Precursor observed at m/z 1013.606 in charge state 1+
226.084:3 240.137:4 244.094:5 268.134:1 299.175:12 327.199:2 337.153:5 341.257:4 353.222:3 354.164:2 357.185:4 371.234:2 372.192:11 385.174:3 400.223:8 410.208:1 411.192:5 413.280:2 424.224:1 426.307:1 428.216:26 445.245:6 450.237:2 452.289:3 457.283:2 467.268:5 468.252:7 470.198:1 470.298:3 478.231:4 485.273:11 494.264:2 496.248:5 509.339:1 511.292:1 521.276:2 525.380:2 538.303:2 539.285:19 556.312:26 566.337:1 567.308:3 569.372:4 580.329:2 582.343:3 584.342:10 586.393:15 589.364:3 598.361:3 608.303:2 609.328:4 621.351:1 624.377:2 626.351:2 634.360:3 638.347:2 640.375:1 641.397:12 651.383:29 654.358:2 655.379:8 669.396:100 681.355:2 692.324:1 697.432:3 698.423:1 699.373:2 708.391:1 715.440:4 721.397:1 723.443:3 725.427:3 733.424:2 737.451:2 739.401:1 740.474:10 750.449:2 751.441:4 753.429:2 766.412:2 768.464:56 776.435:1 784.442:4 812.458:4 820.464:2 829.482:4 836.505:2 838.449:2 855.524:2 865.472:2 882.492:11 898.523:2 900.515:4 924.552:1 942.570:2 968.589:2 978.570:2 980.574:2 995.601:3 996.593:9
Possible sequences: {"ALNEKLVNL": "99%"}
Mods: none
Elemental formula: C45H80N12O14
Monoisotopic mass: 1012.5917 Da
Cleavages seen: 7 of 8
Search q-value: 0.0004
Protein's organism: Homo sapiens
Residues whose order the peaks leave open: N8-L9
Marked peaks: y5 at 586.393, y6 at 715.440, y7 at 829.482, y8 at 942.570, b3 at 299.175, b4 at 428.216, b5 at 556.312, b6 at 669.396, b7 at 768.464, y3-H2O at 327.199, y5-NH3 at 569.372, y6-H2O at 697.432, y7-NH3 at 812.458, y8-H2O at 924.552, b4-H2O at 410.208, b4-NH3 at 411.192, b5-H2O at 538.303, b5-NH3 at 539.285, b6-H2O at 651.383, b7-H2O at 750.449, b7-NH3 at 751.441, b8-NH3 at 865.472, a4 at 400.223, a6 at 641.397, a7 at 740.474, precursor-H2O at 995.601, int(NE-H2O) at 226.084, int(NE) at 244.094, int(KLV) at 341.257, int(EKL-H2O) at 353.222, int(EKL) at 371.234, int(NEK) at 372.192, int(EKLV) at 470.298, int(LNEK) at 485.273

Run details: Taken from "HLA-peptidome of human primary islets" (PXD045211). In terms of species, the sample is from Homo sapiens. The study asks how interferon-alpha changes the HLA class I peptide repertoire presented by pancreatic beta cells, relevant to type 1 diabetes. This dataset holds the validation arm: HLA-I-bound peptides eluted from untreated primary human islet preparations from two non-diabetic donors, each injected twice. Sample preparation did not include digestion with a protease. These spectra were measured on timsTOF SCP.